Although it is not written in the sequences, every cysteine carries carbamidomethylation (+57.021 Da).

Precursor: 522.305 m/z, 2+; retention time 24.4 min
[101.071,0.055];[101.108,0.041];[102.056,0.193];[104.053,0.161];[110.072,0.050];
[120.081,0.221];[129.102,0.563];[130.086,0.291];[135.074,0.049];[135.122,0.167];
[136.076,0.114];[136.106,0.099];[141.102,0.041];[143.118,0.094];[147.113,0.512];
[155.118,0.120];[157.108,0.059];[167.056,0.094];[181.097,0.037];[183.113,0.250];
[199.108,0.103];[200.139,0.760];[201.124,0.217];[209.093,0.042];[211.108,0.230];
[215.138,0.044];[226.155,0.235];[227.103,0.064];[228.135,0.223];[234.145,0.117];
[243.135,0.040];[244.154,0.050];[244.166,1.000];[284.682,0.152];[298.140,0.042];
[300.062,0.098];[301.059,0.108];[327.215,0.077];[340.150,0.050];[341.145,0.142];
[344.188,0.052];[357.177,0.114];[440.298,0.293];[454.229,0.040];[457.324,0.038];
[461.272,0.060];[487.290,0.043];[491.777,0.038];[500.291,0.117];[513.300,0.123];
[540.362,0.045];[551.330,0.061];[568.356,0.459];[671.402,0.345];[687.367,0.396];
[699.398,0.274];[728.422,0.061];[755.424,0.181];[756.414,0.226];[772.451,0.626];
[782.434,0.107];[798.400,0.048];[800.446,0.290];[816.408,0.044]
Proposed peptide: RGLIQMTPK
Probability correct: 99%
Not ruled out: n/a
PTMs: none; Elemental formula: C45H82N14O12S; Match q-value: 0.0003
Annotated peaks:
* 101.071 = immonium Q
* 101.108 = immonium K
* 104.053 = immonium M
* 129.102 = y1-H2O
* 130.086 = y1-NH3
* 147.113 = y1
* 226.155 = y2-H2O
* 244.166 = y2
* 284.682 = b5++
* 327.215 = b3
* 440.298 = b4
* 513.300 = precursor-H2O++
* 540.362 = a5
* 551.330 = b5-NH3
* 568.356 = b5
* 671.402 = a6
* 699.398 = b6
* 772.451 = a7
* 782.434 = b7-H2O
* 800.446 = b7
Probably co-isolated: NLEPENLSK (2+, m/z 522.27): b2 228.135, y2 234.145, b3 357.177, b4 454.229, y4 461.272, y6 687.367, y7 816.408

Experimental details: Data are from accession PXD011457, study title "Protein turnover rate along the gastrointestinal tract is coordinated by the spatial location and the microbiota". Origin (species): Mus musculus. The protease here was trypsin. The data were collected using HCD fragmentation.